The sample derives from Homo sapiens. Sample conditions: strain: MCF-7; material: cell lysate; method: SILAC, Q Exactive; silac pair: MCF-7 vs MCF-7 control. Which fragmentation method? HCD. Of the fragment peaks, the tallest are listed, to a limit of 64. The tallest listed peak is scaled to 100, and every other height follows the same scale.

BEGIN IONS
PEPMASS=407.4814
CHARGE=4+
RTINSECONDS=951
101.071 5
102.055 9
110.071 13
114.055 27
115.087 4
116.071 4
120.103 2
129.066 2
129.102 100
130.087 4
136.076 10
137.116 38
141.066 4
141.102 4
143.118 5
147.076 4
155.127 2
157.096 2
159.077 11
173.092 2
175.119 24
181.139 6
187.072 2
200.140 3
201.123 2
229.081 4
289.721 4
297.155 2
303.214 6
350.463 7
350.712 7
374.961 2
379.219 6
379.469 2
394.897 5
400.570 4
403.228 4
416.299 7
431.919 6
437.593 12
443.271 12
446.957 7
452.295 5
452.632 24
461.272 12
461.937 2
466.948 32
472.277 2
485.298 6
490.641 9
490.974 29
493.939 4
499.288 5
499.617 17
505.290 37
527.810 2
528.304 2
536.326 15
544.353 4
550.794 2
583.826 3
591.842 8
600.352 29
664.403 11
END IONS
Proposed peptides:
  [+42.0106]-ADAKQKRNEQLKR	99%
Calculated monoisotopic mass: 1625.8962 Da | Precursor mass error: +0.2 ppm | Intensity explained: 42% | Cleavages seen: 10 of 12 | Protein match: Protein phosphatase 1 regulatory subunit 12A (PPP1R12A, O14974) | Protein's organism: Homo sapiens | Precursor neutral mass: 1625.896 Da
Peak assignments: 101.071 = imm. Q, 102.055 = imm. E, 114.055 = b1, 175.119 = y1, 200.140 = y3-NH3 2+, 229.081 = b2, 303.214 = y2, 350.463 = y11 4+, 350.712 = y11 4+ 13C, 379.219 = y12 4+, 379.469 = y12 4+ 13C, 400.570 = y9 3+, 403.228 = parent-NH3 4+, 416.299 = y3, 443.271 = y10 3+, 466.948 = y11 3+, 472.277 = y7 2+, 499.288 = int(EQLK), 505.290 = y12 3+, 527.810 = y8-NH3 2+, 536.326 = y8 2+, 544.353 = y4, 591.842 = y9-NH3 2+, 600.352 = y9 2+, 664.403 = y10 2+